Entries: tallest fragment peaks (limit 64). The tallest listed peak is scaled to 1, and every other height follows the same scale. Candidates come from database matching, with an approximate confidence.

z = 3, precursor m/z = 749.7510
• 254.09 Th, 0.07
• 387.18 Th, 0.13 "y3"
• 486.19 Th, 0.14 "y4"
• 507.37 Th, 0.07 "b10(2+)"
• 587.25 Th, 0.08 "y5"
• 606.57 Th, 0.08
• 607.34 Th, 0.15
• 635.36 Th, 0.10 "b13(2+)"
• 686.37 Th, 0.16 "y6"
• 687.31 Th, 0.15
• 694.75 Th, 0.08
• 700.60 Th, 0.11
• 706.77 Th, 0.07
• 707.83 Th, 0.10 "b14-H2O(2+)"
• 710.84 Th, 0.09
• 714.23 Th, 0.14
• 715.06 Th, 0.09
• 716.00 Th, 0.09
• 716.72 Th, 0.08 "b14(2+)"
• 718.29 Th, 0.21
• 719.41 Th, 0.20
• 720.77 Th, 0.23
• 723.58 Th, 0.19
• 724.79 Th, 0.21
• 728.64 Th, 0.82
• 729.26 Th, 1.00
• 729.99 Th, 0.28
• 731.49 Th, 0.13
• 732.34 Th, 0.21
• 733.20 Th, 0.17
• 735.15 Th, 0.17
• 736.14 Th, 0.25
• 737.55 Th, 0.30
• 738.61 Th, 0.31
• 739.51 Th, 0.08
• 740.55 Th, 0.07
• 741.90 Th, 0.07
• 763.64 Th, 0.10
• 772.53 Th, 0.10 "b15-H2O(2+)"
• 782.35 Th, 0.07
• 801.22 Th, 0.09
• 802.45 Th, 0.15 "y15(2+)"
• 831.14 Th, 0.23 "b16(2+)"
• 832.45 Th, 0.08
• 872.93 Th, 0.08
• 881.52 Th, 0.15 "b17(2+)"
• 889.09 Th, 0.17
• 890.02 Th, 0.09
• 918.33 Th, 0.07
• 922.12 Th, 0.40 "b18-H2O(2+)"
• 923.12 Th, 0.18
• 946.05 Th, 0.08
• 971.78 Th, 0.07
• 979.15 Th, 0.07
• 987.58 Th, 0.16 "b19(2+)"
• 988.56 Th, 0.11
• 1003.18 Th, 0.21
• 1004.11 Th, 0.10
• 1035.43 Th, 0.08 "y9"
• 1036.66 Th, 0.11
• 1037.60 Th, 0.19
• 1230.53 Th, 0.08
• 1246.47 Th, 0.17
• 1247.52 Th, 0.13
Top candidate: [+57.0215]-TGLTTLAQAVQAGYEVTVLVR (toss-up, 40%)

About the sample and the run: The digestion used trypsin. The peptide ions were fragmented by CID. The fragment scans are low resolution (about ±0.5 m/z).